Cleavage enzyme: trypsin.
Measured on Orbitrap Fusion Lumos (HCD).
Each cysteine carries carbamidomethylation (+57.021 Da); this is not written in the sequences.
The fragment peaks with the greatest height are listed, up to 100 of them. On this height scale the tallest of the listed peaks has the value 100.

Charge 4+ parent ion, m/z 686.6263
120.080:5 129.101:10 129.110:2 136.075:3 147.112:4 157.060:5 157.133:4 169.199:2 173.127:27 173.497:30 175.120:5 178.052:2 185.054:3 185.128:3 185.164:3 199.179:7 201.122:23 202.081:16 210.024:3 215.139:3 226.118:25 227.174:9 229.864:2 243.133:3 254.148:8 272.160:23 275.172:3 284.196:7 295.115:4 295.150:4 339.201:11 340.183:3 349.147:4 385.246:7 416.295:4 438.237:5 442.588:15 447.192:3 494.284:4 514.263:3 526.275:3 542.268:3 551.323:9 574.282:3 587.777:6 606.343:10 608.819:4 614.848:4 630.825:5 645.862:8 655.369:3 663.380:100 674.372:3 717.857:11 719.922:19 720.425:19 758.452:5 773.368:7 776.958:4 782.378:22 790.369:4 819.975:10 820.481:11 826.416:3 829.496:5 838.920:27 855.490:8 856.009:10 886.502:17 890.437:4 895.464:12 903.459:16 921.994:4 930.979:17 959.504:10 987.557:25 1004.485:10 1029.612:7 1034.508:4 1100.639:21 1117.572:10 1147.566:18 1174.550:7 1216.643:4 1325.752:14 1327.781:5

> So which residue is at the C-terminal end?
R (arginine).

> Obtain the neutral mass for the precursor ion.
By the relation M = (m/z − 1.00728) × 4, M is 2742.476 Da.

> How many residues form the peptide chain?
25 amino acid residues.

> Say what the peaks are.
{"175.120": "y1", "416.295": "y3", "758.452": "y6", "829.496": "y7", "886.502": "y8", "987.557": "y9", "494.284": "y9^2", "1100.639": "y10", "614.848": "y11^2", "1325.752": "y12", "663.380": "y12^2", "442.588": "y12^3", "719.922": "y13^2", "819.975": "y15^2", "855.490": "y16^2", "202.081": "b2", "349.147": "b3", "790.369": "b7", "903.459": "b8", "1034.508": "b9", "606.343": "y11-NH3^2", "185.054": "b2-NH3", "1174.550": "b11-H2O", "587.777": "b11-H2O^2", "254.148": "ASL-H2O internal", "272.160": "ASL internal", "339.201": "LPQ internal", "340.183": "PEL internal", "385.246": "ASLL internal", "542.268": "PELMA internal", "120.080": "immonium F", "720.425": "y13^2 13C", "820.481": "y15^2 13C"}

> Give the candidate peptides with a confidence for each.
SNFSKPELMASLLPQLTGAENVLKR
Probability: 99%
Runners-up: none close

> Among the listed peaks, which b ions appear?
b2, b3, b7, b8 and b9.

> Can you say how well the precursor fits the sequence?
Referenced to the computed m/z of 686.6257, the error is +0.8 ppm.

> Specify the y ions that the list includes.
y1, y3, y6, y7, y8, y9, y10, y11, y12, y13, y15 and y16.

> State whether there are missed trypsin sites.
Missed cleavages: 1; C-terminal to K24.